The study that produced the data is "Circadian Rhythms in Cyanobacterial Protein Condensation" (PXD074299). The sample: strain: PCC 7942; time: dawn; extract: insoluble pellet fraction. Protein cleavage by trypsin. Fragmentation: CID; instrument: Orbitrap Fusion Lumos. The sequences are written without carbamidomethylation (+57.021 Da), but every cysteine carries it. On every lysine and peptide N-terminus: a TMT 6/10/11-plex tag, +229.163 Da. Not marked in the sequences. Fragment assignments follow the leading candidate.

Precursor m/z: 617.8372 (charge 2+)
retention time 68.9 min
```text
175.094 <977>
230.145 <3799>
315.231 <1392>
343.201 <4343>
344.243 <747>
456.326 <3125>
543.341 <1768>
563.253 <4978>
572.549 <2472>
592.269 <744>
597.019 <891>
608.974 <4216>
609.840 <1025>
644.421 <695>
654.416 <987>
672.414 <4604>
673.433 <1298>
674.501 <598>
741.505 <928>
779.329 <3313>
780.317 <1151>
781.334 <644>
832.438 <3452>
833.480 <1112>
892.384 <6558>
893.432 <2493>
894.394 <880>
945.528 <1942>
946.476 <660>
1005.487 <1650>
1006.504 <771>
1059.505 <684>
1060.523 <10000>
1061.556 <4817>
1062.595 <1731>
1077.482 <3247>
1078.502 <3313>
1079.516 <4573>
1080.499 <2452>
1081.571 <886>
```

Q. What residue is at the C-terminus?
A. Arginine, i.e. R.

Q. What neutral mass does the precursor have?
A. First m/z − 1.00728, then × 2: 1233.660 Da.

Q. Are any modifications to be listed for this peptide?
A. None.

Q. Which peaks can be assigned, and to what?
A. y4 at 563.25, y6 +SE at 779.33, y7 +L at 892.38, b2 +IL at 456.33, b4 +SE at 672.41, b5 +C at 832.44, b6 +L at 945.53, b7 +D at 1060.52, b4-H2O at 654.42

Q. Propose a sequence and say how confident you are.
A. {"ILSECLDR": "confident, 99%"}